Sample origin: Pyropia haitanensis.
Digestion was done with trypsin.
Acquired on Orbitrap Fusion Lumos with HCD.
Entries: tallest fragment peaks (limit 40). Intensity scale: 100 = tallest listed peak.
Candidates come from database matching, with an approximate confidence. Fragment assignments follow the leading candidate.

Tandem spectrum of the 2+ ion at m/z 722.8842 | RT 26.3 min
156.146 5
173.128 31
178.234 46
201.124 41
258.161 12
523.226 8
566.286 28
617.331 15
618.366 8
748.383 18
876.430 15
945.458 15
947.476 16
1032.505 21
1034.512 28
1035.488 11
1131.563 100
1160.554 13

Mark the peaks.
617.331: y5, 748.383: y6 +M, 876.430: y7 +Q, 947.476: y8 +A, 1034.512: y9 +S, 1131.563: y10 +P, 566.286: y10 2+, 201.124: b2 +TV, 173.128: a2

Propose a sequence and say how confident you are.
{"TVLPSAQMVQSQR": 0.99}

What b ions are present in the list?
b2.

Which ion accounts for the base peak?
For m/z 1131.563, the assignment is y10: the last 10 residues (PSAQMVQSQR), charge 1+.

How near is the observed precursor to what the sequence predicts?
The calculated m/z comes out at 722.8825, for an error of +2.4 ppm.